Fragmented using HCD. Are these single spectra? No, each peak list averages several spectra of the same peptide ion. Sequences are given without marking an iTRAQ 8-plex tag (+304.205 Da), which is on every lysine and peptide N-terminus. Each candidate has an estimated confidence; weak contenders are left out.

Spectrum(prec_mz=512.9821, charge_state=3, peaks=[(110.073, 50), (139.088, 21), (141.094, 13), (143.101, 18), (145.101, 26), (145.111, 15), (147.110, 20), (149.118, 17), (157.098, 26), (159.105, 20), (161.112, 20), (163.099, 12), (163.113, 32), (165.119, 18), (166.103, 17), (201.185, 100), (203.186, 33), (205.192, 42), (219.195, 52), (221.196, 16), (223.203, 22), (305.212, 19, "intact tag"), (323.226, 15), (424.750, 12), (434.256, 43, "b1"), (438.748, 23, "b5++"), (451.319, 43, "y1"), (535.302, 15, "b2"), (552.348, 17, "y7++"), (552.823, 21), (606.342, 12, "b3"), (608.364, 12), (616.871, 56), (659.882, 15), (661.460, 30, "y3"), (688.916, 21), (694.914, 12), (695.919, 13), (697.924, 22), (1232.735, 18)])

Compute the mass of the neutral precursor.
1535.924 Da, the result of (m/z minus 1.00728) times 3.

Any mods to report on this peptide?
No, none.

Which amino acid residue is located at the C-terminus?
Lysine (K)

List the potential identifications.
1) ETANRPLK - very strong, 99%

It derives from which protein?
Proline/betaine transporter (proP, P0C0L7), residues 440 to 447.

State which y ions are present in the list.
y1, y3 and y7.

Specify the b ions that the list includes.
b1, b2, b3 and b5.